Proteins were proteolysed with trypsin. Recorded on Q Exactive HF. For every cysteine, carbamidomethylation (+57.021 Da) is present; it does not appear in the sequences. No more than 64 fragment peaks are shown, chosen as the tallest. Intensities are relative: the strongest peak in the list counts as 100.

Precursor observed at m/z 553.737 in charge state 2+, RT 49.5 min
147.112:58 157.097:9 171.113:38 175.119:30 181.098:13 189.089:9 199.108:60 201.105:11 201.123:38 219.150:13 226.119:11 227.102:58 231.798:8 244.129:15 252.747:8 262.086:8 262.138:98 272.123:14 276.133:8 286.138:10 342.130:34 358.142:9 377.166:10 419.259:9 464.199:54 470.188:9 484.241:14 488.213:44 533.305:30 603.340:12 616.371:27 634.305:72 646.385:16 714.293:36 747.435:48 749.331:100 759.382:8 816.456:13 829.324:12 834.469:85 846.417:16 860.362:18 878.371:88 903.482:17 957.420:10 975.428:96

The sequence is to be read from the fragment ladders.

For the precursor at m/z 553.737 in charge state 2+, the neutral mass is 1105.459 Da.

y series read C-terminus first; origin at water plus a proton (19.018):
y1 147.112: +128.094 = K
y2 262.138: +115.026 = D
y3 377.166: +115.028 = D
y4 464.199: +87.033 = S
y6 634.305: +170.106 = tentatively A + V, or G + L/I, order unknown
y7 749.331: +115.026 = D
y8 878.371: +129.040 = E
y9 975.428: +97.057 = P
The whole peptide (MH+) lies 131.04 above the last y ion, matching M

The steps fix MPED{170.106}SDDK, where a mass stands for residues that they leave open.

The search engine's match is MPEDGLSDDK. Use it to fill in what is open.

170.106 = GL (calculated 170.106)
Whole peptide: calculated 1105.460 Da, measured 1105.459.

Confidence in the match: near certain
Fragment annotation: y7 = 749.33, y2 = 262.14, y9 = 975.43, y8 = 878.37, y6 = 634.31, internal PE-CO = 199.11, internal PE = 227.10, y1 = 147.11, y4 = 464.20, y9 2+ = 488.21, internal GL = 171.11, internal LS = 201.12, internal PED = 342.13, y8-H2O = 860.36, y2-H2O = 244.13, a2 = 201.11, internal DGL = 286.14, y9-H2O = 957.42, y3 = 377.17, b3 = 358.14